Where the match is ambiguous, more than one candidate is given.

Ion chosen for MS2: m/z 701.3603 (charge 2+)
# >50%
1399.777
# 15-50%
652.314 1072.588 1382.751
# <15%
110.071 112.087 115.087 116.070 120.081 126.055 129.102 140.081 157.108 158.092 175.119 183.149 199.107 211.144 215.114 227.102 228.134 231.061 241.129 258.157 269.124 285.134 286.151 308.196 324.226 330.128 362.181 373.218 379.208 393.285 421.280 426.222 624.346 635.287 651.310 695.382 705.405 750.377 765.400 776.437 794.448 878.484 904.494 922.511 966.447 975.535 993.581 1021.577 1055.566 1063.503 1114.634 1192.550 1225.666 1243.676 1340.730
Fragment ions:
175.119	y1+ +R
426.222	y3+ +NH
652.314	y5+ +PE
765.400	y6+ +L
878.484	y7+ +L
975.535	y8+ +P
1072.588	y9+ +P
231.061	b2+ +DD
330.128	b3+ +V
157.108	y1-H2O+
158.092	y1-NH3+
635.287	y5-NH3+
1055.566	y9-NH3+
308.196	internal PPL
324.226	internal PLL
421.280	internal PPLL
110.071	H immonium
112.087	R-NH3 immonium
Proposed sequence: DDVPPLLPENHR, probability 99%
Theoretical neutral mass: 1400.7048 Da
Precursor mass error: +0.9 ppm
Intensity explained: 28%
Backbone bonds with an ion: 8 of 11
From protein: Serine/threonine-protein phosphatase 2A activator (LOC118262483, A0A9R0EF00)
Location: 37-48
Protein's organism: Spodoptera frugiperda

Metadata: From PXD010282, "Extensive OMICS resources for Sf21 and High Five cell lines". Species in the dataset: Spodoptera frugiperda and Trichoplusia ni. The sample: strain: Sf21; material: cells; extract: tryptic peptides, high pH reversed-phase prefractionated; method: MaxQuant Andromeda peak list, HCD FTMS. For digestion, trypsin was used. These are deconvoluted peaks, so an ion of higher charge, the precursor included, can appear at its 1+ m/z.